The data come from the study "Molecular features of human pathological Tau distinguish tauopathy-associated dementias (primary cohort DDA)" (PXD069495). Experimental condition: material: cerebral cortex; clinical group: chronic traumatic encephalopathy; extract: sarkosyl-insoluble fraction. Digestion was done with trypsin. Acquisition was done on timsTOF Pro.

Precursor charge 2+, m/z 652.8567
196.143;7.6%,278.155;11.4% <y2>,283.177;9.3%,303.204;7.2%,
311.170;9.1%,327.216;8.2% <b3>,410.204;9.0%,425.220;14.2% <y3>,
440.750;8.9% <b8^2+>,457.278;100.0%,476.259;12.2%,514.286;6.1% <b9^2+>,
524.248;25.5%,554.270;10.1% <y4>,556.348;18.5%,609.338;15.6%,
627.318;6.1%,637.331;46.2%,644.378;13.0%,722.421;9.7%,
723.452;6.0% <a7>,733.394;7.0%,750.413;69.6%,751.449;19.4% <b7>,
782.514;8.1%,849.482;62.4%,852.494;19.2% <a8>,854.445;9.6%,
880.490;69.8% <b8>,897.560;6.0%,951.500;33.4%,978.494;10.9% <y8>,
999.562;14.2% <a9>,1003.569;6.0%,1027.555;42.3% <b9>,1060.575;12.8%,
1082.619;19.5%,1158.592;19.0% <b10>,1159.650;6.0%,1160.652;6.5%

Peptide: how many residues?
It has 11 residues.

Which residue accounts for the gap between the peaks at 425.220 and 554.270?
A gap of 129.050 fits glutamate (E), residue mass 129.043.

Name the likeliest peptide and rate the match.
1. GLRPLDVEFMK 99%

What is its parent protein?
Septin-4 (SEPTIN4, O43236), residues 266 to 276.

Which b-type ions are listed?
b3, b7, b8, b9 and b10.

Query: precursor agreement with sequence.
The error is +2.3 ppm, given a calculated m/z of 652.8552.

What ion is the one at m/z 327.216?
m/z 327.216 corresponds to b3, i.e. the first 3 residues (GLR), charge 1+.